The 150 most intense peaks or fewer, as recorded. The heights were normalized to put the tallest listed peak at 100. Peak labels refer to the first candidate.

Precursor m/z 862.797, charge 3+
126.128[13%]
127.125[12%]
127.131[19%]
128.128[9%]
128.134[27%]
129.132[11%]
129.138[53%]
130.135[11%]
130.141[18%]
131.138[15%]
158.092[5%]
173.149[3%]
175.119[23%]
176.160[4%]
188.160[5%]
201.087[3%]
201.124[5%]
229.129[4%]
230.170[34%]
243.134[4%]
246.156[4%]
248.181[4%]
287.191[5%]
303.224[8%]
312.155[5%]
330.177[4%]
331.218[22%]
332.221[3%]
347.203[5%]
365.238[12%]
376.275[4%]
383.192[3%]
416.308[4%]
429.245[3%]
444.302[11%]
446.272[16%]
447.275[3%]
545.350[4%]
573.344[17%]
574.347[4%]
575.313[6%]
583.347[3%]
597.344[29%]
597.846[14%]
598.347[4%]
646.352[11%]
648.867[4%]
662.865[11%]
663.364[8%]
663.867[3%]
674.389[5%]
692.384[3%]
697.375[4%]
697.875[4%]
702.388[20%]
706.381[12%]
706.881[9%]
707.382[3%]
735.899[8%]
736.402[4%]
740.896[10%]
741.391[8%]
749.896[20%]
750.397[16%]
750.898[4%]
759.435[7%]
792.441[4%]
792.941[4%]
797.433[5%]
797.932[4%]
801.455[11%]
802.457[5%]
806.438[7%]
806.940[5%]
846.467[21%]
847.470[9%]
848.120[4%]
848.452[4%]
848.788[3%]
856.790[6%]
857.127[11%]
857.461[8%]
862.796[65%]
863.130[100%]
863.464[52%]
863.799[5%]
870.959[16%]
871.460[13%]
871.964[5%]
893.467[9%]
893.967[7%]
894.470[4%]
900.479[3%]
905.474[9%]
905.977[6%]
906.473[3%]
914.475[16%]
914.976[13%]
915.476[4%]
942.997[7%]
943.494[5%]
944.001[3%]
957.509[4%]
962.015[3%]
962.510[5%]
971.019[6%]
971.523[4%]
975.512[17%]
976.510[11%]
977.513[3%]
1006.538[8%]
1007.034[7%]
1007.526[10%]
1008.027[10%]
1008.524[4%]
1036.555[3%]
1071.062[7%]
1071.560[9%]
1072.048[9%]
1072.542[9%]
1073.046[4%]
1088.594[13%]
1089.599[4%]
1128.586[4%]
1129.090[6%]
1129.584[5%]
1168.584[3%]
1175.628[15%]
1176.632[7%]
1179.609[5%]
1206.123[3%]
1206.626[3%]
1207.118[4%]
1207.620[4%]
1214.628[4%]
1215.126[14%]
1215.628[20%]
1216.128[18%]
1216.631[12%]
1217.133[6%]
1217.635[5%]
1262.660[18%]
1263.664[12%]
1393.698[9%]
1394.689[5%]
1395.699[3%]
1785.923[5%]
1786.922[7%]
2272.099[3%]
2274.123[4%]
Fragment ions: reporter ion = 126.128; reporter ion = 127.125; reporter ion = 127.131; reporter ion = 128.128; reporter ion = 128.134; reporter ion = 129.132; reporter ion = 129.138; reporter ion = 130.135; reporter ion = 130.141; reporter ion = 131.138; y1-NH3 = 158.092; y1 = 175.119; internal-AE = 201.087; internal-SI = 201.124; y2-NH3 = 229.129; whole tag = 230.170; internal-IE = 243.134; y2 = 246.156; y3-NH3 = 330.177; y3 = 347.203; y4-NH3 = 429.245; y4 = 446.272; y4 M+1 = 447.275; y5 = 575.313; b8++ = 597.344; b8++ M+1 = 597.846; b8++ M+2 = 598.347; y6 = 646.352; b9++ = 662.865; b9++ M+1 = 663.364; b9++ M+2 = 663.867; b10-H2O++ = 697.375; b10-H2O++ M+1 = 697.875; b10++ = 706.381; b10++ M+1 = 706.881; b10++ M+2 = 707.382; b11-H2O++ = 740.896; b11-H2O++ M+1 = 741.391; b11++ = 749.896; b11++ M+1 = 750.397; b11++ M+2 = 750.898; y7 = 759.435; b12-H2O++ = 797.433; b12-H2O++ M+1 = 797.932; b12++ = 806.438; b12++ M+1 = 806.940; y8 = 846.467; y8 M+1 = 847.470; precursor-H2O+++ = 856.790; precursor-NH3+++ = 857.127; precursor-NH3+++ M+1 = 857.461; precursor+++ = 862.796; precursor+++ M+1 = 863.130; precursor+++ M+2 = 863.464; precursor+++ M+3 = 863.799; b13++ = 870.959; b13++ M+1 = 871.460; b13++ M+2 = 871.964; b14-H2O++ = 905.474; b14-H2O++ M+1 = 905.977; b14-H2O++ M+2 = 906.473; b14++ = 914.475; b14++ M+1 = 914.976; b14++ M+2 = 915.476; y9-H2O = 957.509; b15-H2O++ = 962.015; b15-NH3++ = 962.510; b15++ = 971.019; b15++ M+1 = 971.523; y9 = 975.512; y9 M+1 = 976.510; y9 M+2 = 977.513; b16++ = 1006.538; b16++ M+1 = 1007.034; b17++ = 1071.062; b17++ M+1 = 1071.560; y10 = 1088.594; y10 M+1 = 1089.599; y11 = 1175.628; y11 M+1 = 1176.632; y12 = 1262.660; y12 M+1 = 1263.664; y13 = 1393.698; y13 M+1 = 1394.689; y13 M+2 = 1395.699
Matches:
* TK(tmt)TIEEVYMSSIESLAEVTAR (90%)
Modified residues: a TMT 6/10/11-plex tag on K2
Elemental formula: C109[13C]4H189N26[15N]O39S
Calculated monoisotopic mass: 2585.3461 Da
Matched intensity: 71%
Bond coverage: 13 of 20
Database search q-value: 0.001
Species: Homo sapiens
Neutral mass: 2585.369 Da
Residues whose order the peaks leave open: T1-Y8

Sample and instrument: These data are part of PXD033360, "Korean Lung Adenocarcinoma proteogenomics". The sample originates from Homo sapiens. Recorded for this sample: material: lung tissue; clinical group: never-smoker lung adenocarcinoma without EGFR or ALK alteration; extract: tryptic peptides, high-pH reversed-phase fraction, global proteome; fraction: 12. The digesting enzyme was trypsin. MS instrument: Q Exactive | fragmentation: HCD.